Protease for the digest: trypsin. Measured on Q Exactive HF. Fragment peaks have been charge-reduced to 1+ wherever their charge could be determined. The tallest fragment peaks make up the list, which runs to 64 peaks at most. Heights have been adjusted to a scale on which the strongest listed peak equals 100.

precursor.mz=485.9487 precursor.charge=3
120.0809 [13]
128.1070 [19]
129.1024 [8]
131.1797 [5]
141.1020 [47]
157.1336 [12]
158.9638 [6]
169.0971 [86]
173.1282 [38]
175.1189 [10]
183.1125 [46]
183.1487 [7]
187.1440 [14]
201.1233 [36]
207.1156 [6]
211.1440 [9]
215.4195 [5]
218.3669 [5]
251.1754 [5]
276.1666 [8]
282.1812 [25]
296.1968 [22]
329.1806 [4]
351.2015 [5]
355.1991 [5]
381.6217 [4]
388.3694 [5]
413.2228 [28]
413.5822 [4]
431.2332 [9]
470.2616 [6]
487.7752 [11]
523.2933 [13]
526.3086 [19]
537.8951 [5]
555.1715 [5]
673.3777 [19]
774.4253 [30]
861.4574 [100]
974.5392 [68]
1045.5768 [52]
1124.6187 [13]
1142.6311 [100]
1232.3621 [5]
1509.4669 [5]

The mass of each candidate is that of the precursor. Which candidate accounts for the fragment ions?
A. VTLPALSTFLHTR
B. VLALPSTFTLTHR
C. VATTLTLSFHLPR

VTLPALSTFLHTR, candidate A.

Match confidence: secure
Peak labels: 120.0809 = immonium F | 141.1020 = internal PA-CO | 169.0971 = internal PA | 173.1282 = a2 | 175.1189 = y1 | 183.1125 = b2-H2O | 183.1487 = internal LP-CO | 201.1233 = b2 | 207.1156 = y3^2 | 211.1440 = internal LP | 276.1666 = y2 | 282.1812 = internal LPA | 296.1968 = b3-H2O | 413.2228 = y3 | 431.2332 = y7^2 | 470.2616 = internal PALST | 487.7752 = y8^2 | 523.2933 = y9^2 | 526.3086 = y4 | 673.3777 = y5 | 774.4253 = y6 | 861.4574 = y7 | 974.5392 = y8 | 1045.5768 = y9 | 1124.6187 = y10-H2O | 1142.6311 = y10